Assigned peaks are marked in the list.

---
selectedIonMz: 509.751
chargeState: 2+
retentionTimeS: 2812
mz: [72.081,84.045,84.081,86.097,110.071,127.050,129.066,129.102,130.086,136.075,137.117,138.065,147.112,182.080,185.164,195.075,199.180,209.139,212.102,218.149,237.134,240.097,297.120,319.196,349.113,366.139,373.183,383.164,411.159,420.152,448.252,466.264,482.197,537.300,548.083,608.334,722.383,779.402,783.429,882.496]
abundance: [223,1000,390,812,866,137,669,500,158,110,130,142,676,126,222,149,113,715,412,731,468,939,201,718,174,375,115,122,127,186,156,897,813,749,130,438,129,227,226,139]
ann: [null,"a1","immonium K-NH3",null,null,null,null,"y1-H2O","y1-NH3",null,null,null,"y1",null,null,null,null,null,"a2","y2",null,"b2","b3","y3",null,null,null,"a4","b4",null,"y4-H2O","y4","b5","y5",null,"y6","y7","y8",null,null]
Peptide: (pyro)-QQGNAAFTAK
ID confidence: near certain
Other contenders: nothing close
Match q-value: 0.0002 | Protein: Heat shock protein STI1 (STI1, P15705) | Protein positions: 10-19 | Organism: Saccharomyces cerevisiae | Observed mass: 1017.487 Da

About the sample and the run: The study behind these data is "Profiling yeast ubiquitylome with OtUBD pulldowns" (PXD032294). Biological source: Saccharomyces cerevisiae. The sample: material: whole cell lysate, affinity pulldown eluate; medium: YPD; time: mid-exponential phase. The enzyme used for digestion was trypsin. Spectra from Q Exactive.